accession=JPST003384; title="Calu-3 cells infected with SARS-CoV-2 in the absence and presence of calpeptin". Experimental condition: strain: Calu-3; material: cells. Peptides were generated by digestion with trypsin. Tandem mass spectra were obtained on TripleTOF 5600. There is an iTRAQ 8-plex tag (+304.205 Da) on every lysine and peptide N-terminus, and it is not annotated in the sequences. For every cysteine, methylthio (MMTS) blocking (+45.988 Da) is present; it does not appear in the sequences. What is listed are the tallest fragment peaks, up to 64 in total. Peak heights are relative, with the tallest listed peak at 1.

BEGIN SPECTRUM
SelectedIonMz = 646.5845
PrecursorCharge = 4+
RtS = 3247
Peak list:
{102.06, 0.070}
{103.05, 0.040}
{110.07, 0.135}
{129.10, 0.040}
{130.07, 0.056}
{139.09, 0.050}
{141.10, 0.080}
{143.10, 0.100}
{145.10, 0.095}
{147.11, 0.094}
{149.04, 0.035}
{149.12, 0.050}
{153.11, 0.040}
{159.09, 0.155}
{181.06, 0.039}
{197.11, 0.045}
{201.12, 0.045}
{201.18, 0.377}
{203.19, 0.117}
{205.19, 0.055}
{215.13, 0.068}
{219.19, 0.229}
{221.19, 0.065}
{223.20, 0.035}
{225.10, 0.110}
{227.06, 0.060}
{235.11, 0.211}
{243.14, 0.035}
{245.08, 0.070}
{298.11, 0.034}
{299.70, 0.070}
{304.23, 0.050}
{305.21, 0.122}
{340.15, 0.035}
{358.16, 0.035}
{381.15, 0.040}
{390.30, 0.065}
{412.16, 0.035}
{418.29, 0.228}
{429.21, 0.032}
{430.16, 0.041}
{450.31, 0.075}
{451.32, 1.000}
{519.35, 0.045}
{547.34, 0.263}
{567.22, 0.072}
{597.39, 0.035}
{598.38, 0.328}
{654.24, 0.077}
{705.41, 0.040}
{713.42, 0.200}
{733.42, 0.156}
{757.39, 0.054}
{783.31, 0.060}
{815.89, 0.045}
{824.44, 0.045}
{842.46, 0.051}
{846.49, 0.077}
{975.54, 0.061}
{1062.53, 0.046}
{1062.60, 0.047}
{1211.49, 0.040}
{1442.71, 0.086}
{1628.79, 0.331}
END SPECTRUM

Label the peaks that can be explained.
y1 451.32
y2 598.38
y2 2+ 299.70
y3 713.42
y4 842.46
b1 418.29
b2 547.34
b3 733.42
b4 846.49
b5 975.54
b9 1442.71
b10 2+ 757.39
b11 1628.79
y4-H2O 824.44
a1 390.30
a2 519.35
internal SH 225.10
internal DIE-H2O 340.15
internal DIE 358.16
internal HQD 381.15
E immonium 102.06
H immonium 110.07
W immonium 159.09
whole tag 305.21

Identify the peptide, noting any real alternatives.
1) IEWLESHQDADIEDFK [almost certain]

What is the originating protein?
Endoplasmic reticulum chaperone BiP (HSPA5, P11021), residues 602 to 617.

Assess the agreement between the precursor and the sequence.
Taking 646.5851 as the calculated m/z, the error equals -1.0 ppm.